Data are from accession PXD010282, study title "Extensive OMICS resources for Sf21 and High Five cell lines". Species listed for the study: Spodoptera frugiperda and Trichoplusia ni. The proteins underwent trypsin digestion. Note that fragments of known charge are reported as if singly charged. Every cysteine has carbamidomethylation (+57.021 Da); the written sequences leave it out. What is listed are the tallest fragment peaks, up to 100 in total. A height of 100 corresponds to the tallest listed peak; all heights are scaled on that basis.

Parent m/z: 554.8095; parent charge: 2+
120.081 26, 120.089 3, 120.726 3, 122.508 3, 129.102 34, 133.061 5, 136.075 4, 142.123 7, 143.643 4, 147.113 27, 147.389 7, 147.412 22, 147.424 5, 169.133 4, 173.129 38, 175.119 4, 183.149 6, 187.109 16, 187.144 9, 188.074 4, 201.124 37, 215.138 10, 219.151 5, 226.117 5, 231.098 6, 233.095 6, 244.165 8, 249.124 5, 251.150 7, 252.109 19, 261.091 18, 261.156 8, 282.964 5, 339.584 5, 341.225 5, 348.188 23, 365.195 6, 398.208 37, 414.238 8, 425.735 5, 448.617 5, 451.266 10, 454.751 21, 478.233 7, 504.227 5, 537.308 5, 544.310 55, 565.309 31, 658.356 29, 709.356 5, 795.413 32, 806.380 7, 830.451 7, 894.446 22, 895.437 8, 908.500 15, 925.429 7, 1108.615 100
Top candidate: SLLHNPVSNK (0.99)
Elemental formula: C48H81N15O15; Calculated monoisotopic mass: 1107.6037 Da; Intensity explained: 67%; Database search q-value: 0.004; Measured neutral mass: 1107.604 Da; Cleavage: one end was not made by the enzyme; Order not fixed by the main ion series: S1-L2, P6-V7
What each peak is: 147.113 = y1, 261.156 = y2, 348.188 = y3, 544.310 = y5, 658.356 = y6, 795.413 = y7, 398.208 = y7²⁺, 908.500 = y8, 454.751 = y8²⁺, 201.124 = b2, 451.266 = b4, 565.309 = b5, 129.102 = y1-H2O, 830.451 = b8-H2O, 173.129 = a2, 1108.615 = p, 187.109 = VS internal, 251.150 = LH internal, 252.109 = HN internal, 365.195 = LHN internal